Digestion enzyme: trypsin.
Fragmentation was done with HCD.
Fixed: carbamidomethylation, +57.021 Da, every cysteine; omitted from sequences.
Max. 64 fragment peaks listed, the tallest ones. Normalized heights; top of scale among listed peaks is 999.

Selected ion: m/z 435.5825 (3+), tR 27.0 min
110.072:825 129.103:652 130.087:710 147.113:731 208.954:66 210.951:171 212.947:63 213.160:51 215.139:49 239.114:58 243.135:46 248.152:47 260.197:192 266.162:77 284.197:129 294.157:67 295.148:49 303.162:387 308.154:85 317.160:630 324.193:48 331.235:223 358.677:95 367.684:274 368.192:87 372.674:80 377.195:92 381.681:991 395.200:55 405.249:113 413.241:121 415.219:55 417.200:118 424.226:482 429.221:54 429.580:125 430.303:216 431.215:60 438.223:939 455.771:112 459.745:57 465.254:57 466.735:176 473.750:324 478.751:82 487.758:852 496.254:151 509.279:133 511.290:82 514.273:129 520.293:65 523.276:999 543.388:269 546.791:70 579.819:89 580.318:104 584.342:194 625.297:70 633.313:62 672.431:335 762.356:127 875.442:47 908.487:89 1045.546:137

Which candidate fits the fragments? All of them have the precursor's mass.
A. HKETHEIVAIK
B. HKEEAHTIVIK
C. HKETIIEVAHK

HKETHEIVAIK, candidate A. The b and y ion matches total 22 for A, 12 for B and 10 for C.

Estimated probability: 99%
Identified fragments: 110.07 is H immonium | 129.10 is y1-H2O | 130.09 is y1-NH3 | 147.11 is y1 | 213.16 is int IV | 215.14 is int EI-CO | 239.11 is int TH | 243.14 is int EI | 248.15 is b2-H2O | 260.20 is y2 | 266.16 is b2 | 284.20 is int IVA | 308.15 is b5-H2O++ | 317.16 is b5++ | 331.24 is y3 | 372.67 is b6-H2O++ | 377.20 is b3-H2O | 381.68 is b6++ | 405.25 is y7++ | 413.24 is int EIVA | 429.22 is b7-H2O++ | 429.58 is p-H2O+++ | 430.30 is y4 | 438.22 is b7++ | 455.77 is y8++ | 478.75 is b8-H2O++ | 487.76 is b8++ | 496.25 is b4 | 511.29 is y9-H2O++ | 514.27 is b9-H2O++ | 520.29 is y9++ | 523.28 is b9++ | 543.39 is y5 | 579.82 is b10++ | 580.32 is b10++ M+1 | 584.34 is y10++ | 633.31 is b5 | 672.43 is y6 | 762.36 is b6 | 875.44 is b7 | 1045.55 is b9